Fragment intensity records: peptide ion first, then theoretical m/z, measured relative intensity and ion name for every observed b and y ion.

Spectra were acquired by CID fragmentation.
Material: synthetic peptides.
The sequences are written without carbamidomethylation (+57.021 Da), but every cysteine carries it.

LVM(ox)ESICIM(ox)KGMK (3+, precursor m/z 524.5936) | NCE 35
-----
147.113 : 1 = y(1)
168.091 : 1 = y(3)(2+)
213.160 : 53 = b(2)
232.138 : 4 = y(4)(2+)
278.153 : 3 = y(2)
305.656 : 3 = y(5)(2+)
335.175 : 2 = y(3)
360.195 : 21 = b(3)
362.198 : 4 = y(6)(2+)
442.214 : 30 = y(7)(2+)
463.270 : 27 = y(4)
489.238 : 38 = b(4)
498.756 : 32 = y(8)(2+)
542.272 : 50 = y(9)(2+)
576.270 : 10 = b(5)
606.793 : 137 = y(10)(2+)
610.305 : 10 = y(5)
619.303 : 4 = b(10)(2+)
647.814 : 16 = b(11)(2+)
680.311 : 999 = y(11)(2+)
689.354 : 7 = b(6)
713.334 : 12 = b(12)(2+)
723.389 : 9 = y(6)
729.845 : 82 = y(12)(2+)
849.384 : 4 = b(7)
883.420 : 8 = y(7)
962.469 : 4 = b(8)
996.504 : 1 = y(8)
1083.536 : 2 = y(9)
-----

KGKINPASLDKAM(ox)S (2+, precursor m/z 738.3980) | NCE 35
-----
253.085 : 45 = y(2)
314.219 : 53 = b(3)
324.122 : 56 = y(3)
355.221 : 2 = b(7)(2+)
384.184 : 4 = y(7)(2+)
427.303 : 46 = b(4)
452.217 : 224 = y(4)
455.279 : 6 = b(9)(2+)
512.793 : 45 = b(10)(2+)
525.250 : 37 = y(10)(2+)
541.346 : 270 = b(5)
567.244 : 165 = y(5)
576.840 : 189 = b(11)(2+)
612.359 : 514 = b(12)(2+)
638.398 : 44 = b(6)
645.840 : 171 = y(12)(2+)
674.350 : 461 = y(13)(2+)
680.328 : 83 = y(6)
685.877 : 999 = b(13)(2+)
709.436 : 196 = b(7)
767.360 : 129 = y(7)
796.468 : 97 = b(8)
838.398 : 44 = y(8)
909.552 : 204 = b(9)
935.450 : 556 = y(9)
1024.579 : 556 = b(10)
1049.493 : 272 = y(10)
1152.674 : 263 = b(11)
1162.577 : 97 = y(11)
1223.711 : 131 = b(12)
1290.672 : 4 = y(12)
1347.694 : 25 = y(13)
-----

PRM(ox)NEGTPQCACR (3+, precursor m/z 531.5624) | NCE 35
-----
168.078 : 1 = y(2)(2+)
175.119 : 8 = y(1)
201.102 : 1 = b(3)(2+)
254.161 : 7 = b(2)
258.123 : 6 = b(4)(2+)
283.612 : 14 = y(4)(2+)
322.645 : 31 = b(5)(2+)
335.150 : 24 = y(2)
347.642 : 7 = y(5)(2+)
351.155 : 19 = b(6)(2+)
396.168 : 999 = y(6)(2+)
401.197 : 8 = b(3)
401.679 : 119 = b(7)(2+)
406.187 : 56 = y(3)
446.692 : 21 = y(7)(2+)
450.206 : 12 = b(8)(2+)
475.203 : 6 = y(8)(2+)
514.235 : 59 = b(9)(2+)
515.240 : 35 = b(4)
539.724 : 4 = y(9)(2+)
566.217 : 168 = y(4)
594.250 : 20 = b(10)(2+)
596.745 : 2 = y(10)(2+)
629.769 : 12 = b(11)(2+)
644.282 : 34 = b(5)
670.263 : 4 = y(11)(2+)
694.276 : 127 = y(5)
701.304 : 42 = b(6)
709.784 : 15 = b(12)(2+)
748.314 : 2 = y(12)(2+)
791.329 : 243 = y(6)
802.351 : 293 = b(7)
892.376 : 4 = y(7)
899.404 : 1 = b(8)
949.398 : 6 = y(8)
1027.463 : 3 = b(9)
1078.440 : 1 = y(9)
1187.493 : 1 = b(10)
-----

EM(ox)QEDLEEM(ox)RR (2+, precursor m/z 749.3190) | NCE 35
-----
277.085 : 25 = b(2)
331.220 : 23 = y(2)
368.674 : 26 = y(5)(2+)
405.144 : 20 = b(3)
425.216 : 355 = y(6)(2+)
478.255 : 240 = y(3)
482.729 : 139 = y(7)(2+)
534.186 : 52 = b(4)
547.251 : 50 = y(8)(2+)
607.298 : 207 = y(4)
611.280 : 151 = y(9)(2+)
649.213 : 215 = b(5)
662.263 : 11 = b(10)(2+)
684.798 : 489 = y(10)(2+)
736.341 : 111 = y(5)
762.297 : 31 = b(6)
849.425 : 999 = y(6)
891.340 : 35 = b(7)
964.452 : 96 = y(7)
1020.383 : 102 = b(8)
1167.418 : 10 = b(9)
1323.519 : 93 = b(10)
-----

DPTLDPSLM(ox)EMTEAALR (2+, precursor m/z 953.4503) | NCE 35
-----
288.203 : 26 = y(2)
314.135 : 49 = b(3)
359.240 : 44 = y(3)
427.219 : 94 = b(4)
430.277 : 39 = y(4)
460.729 : 4 = y(8)(2+)
542.246 : 426 = b(5)
559.320 : 42 = y(5)
634.305 : 18 = y(11)(2+)
639.298 : 27 = b(6)
660.367 : 49 = y(6)
682.831 : 310 = y(12)(2+)
726.330 : 29 = b(7)
791.408 : 186 = y(7)
839.415 : 99 = b(8)
847.410 : 175 = y(15)(2+)
895.937 : 131 = y(16)(2+)
920.451 : 76 = y(8)
986.450 : 40 = b(9)
1067.486 : 117 = y(9)
1115.493 : 17 = b(10)
1180.570 : 49 = y(10)
1246.533 : 50 = b(11)
1267.602 : 65 = y(11)
1347.581 : 39 = b(12)
1364.655 : 999 = y(12)
1476.623 : 26 = b(13)
1479.682 : 514 = y(13)
1547.660 : 26 = b(14)
1592.766 : 47 = y(14)
1618.698 : 33 = b(15)
1693.813 : 14 = y(15)
1731.782 : 43 = b(16)
-----

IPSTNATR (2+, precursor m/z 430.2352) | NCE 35
-----
175.119 : 8 = y(1)
211.144 : 37 = b(2)
231.127 : 1 = y(4)(2+)
276.167 : 6 = y(2)
298.176 : 7 = b(3)
325.167 : 11 = y(6)(2+)
347.204 : 21 = y(3)
373.693 : 999 = y(7)(2+)
399.224 : 23 = b(4)
461.247 : 46 = y(4)
513.267 : 52 = b(5)
562.294 : 34 = y(5)
584.304 : 4 = b(6)
649.326 : 149 = y(6)
685.352 : 3 = b(7)
746.379 : 74 = y(7)
-----

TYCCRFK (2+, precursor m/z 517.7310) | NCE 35
-----
147.113 : 4 = y(1)
265.118 : 106 = b(2)
294.181 : 43 = y(2)
305.660 : 2 = y(4)(2+)
371.144 : 6 = b(5)(2+)
385.675 : 575 = y(5)(2+)
425.149 : 24 = b(3)
444.678 : 17 = b(6)(2+)
450.282 : 73 = y(3)
467.207 : 373 = y(6)(2+)
585.180 : 2 = b(4)
610.313 : 247 = y(4)
741.281 : 82 = b(5)
770.344 : 999 = y(5)
888.349 : 119 = b(6)
933.407 : 15 = y(6)
-----

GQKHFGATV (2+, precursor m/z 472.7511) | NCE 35
-----
186.087 : 145 = b(2)
219.134 : 322 = y(2)
226.124 : 4 = b(4)(2+)
290.171 : 20 = y(3)
299.658 : 5 = b(5)(2+)
314.182 : 28 = b(3)
316.164 : 1 = y(6)(2+)
328.169 : 14 = b(6)(2+)
347.193 : 27 = y(4)
363.688 : 108 = b(7)(2+)
380.211 : 67 = y(7)(2+)
414.212 : 999 = b(8)(2+)
444.240 : 47 = y(8)(2+)
451.241 : 91 = b(4)
494.261 : 167 = y(5)
598.310 : 339 = b(5)
631.320 : 239 = y(6)
655.331 : 84 = b(6)
726.368 : 347 = b(7)
759.415 : 376 = y(7)
827.416 : 65 = b(8)
-----

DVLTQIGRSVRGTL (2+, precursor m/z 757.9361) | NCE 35
-----
215.103 : 7 = b(2)
233.150 : 1 = y(2)
290.171 : 1 = y(3)
328.187 : 21 = b(3)
423.251 : 5 = y(8)(2+)
429.234 : 38 = b(4)
442.253 : 6 = b(8)(2+)
446.272 : 20 = y(4)
479.793 : 11 = y(9)(2+)
535.304 : 7 = b(10)(2+)
543.823 : 17 = y(10)(2+)
545.341 : 20 = y(5)
557.293 : 17 = b(5)
594.346 : 18 = y(11)(2+)
613.354 : 157 = b(11)(2+)
632.373 : 75 = y(6)
641.865 : 39 = b(12)(2+)
650.888 : 90 = y(12)(2+)
670.377 : 68 = b(6)
692.389 : 100 = b(13)(2+)
700.423 : 999 = y(13)(2+)
727.398 : 68 = b(7)
788.474 : 3 = y(7)
845.495 : 15 = y(8)
883.500 : 45 = b(8)
958.579 : 8 = y(9)
970.532 : 18 = b(9)
1069.600 : 107 = b(10)
1086.638 : 21 = y(10)
1187.686 : 6 = y(11)
1225.701 : 1 = b(11)
1300.770 : 1 = y(12)
1383.770 : 1 = b(13)
-----

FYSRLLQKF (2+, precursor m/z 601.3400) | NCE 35
-----
268.166 : 5 = y(4)(2+)
294.181 : 226 = y(2)
311.139 : 43 = b(2)
324.708 : 5 = y(5)(2+)
334.182 : 19 = b(5)(2+)
398.171 : 21 = b(3)
402.758 : 24 = y(6)(2+)
422.240 : 27 = y(3)
446.274 : 94 = y(7)(2+)
518.801 : 293 = b(8)(2+)
527.806 : 519 = y(8)(2+)
535.324 : 61 = y(4)
554.272 : 115 = b(4)
648.408 : 8 = y(5)
667.356 : 93 = b(5)
780.440 : 429 = b(6)
804.509 : 24 = y(6)
891.541 : 197 = y(7)
908.499 : 999 = b(7)
1036.594 : 62 = b(8)
1054.604 : 5 = y(8)
-----

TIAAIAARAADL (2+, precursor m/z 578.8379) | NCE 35
-----
215.139 : 67 = b(2)
247.129 : 329 = y(2)
286.176 : 58 = b(3)
318.166 : 45 = y(3)
344.193 : 10 = y(7)(2+)
357.213 : 107 = b(4)
384.740 : 29 = b(8)(2+)
389.203 : 106 = y(4)
400.735 : 11 = y(8)(2+)
420.259 : 106 = b(9)(2+)
436.253 : 12 = y(9)(2+)
455.777 : 120 = b(10)(2+)
470.297 : 154 = b(5)
471.772 : 78 = y(10)(2+)
513.291 : 999 = b(11)(2+)
528.314 : 39 = y(11)(2+)
541.334 : 177 = b(6)
545.304 : 185 = y(5)
612.372 : 136 = b(7)
616.341 : 278 = y(6)
687.378 : 416 = y(7)
768.473 : 250 = b(8)
800.462 : 170 = y(8)
839.510 : 172 = b(9)
871.500 : 77 = y(9)
910.547 : 812 = b(10)
942.537 : 225 = y(10)
1025.574 : 186 = b(11)
1055.621 : 1 = y(11)
-----

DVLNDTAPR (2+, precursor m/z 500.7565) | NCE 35
-----
175.119 : 23 = y(1)
215.103 : 482 = b(2)
272.172 : 544 = y(2)
328.187 : 267 = b(3)
343.209 : 312 = y(3)
393.709 : 819 = y(7)(2+)
442.230 : 119 = b(4)
443.243 : 37 = y(8)(2+)
444.257 : 211 = y(4)
557.257 : 129 = b(5)
559.283 : 269 = y(5)
658.304 : 181 = b(6)
673.326 : 740 = y(6)
729.341 : 280 = b(7)
786.410 : 999 = y(7)
826.394 : 10 = b(8)
885.479 : 1 = y(8)
-----